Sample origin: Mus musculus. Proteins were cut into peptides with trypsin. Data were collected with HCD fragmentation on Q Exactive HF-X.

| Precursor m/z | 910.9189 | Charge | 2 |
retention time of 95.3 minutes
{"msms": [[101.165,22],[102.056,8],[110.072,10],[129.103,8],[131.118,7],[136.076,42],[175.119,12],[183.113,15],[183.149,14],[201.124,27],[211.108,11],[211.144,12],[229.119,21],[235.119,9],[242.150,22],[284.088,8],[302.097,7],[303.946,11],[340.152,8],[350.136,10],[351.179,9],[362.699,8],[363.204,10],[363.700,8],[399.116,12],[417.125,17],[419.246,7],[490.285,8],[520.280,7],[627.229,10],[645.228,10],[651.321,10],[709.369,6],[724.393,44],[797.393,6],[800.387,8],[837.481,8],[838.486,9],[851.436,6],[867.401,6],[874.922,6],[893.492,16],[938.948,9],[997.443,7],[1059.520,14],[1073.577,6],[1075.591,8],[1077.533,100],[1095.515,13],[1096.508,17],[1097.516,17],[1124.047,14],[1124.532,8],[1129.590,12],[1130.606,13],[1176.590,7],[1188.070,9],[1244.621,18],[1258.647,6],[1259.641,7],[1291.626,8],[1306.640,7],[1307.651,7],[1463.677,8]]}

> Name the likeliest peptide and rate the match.
EVEGDDVPESIMLEMK
Confidence: confident, 99%

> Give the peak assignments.
102.056: a1
129.103: y1-H2O
201.124: a2
211.108: b2-H2O
229.119: b2
284.088: int. EGD-H2O
302.097: int. EGD
340.152: b3-H2O
417.125: int. EGDD
520.280: y4
627.229: b6-H2O
651.321: y5
851.436: y7
1059.520: y9-H2O
1077.533: y9
1176.590: y10
1291.626: y11
1463.677: y13